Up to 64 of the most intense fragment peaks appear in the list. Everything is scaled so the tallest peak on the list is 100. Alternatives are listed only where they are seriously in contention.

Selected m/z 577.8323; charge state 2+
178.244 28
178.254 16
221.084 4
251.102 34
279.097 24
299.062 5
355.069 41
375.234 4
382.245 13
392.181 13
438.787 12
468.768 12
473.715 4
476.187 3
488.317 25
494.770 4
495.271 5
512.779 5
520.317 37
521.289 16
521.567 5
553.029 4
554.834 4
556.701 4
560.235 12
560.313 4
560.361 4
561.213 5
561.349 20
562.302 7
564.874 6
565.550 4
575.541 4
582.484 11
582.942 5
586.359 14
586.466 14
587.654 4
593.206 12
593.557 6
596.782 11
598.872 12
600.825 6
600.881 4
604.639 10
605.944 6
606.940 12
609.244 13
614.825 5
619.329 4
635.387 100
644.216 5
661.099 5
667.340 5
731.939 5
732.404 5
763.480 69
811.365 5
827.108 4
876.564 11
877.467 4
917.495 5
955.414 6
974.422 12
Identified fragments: 375.234 -> y3, 488.317 -> y4, 635.387 -> y5, 763.480 -> y6, 382.245 -> y6(2+), 876.564 -> y7, 438.787 -> y7(2+), 520.317 -> y8(2+), 279.097 -> b2, 392.181 -> b3, 667.340 -> b5, 468.768 -> b7(2+), 251.102 -> a2
Call: DYIKFLRSI
Confidence in the match: 99%
Molecular formula: C55H87N13O14 | Calculated monoisotopic mass: 1153.6495 Da | Bond coverage: 7 of 8 | Species: Homo sapiens | Observed mass: 1153.650 Da | Order taken from the database: S8-I9

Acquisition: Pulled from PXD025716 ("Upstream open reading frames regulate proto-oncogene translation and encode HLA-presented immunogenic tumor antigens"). organism=Homo sapiens. Sample details: material: CD34-enriched hematopoietic progenitor cells from mobilized blood; clinical group: benign (no hematological malignancy); extract: HLA class I peptides (W6/32 immunoaffinity); method: nano-LC-MS/MS, Orbitrap Fusion Lumos, CID, positive. The spectra come from peptides that were not subjected to protease digestion. Which fragmentation method? CID.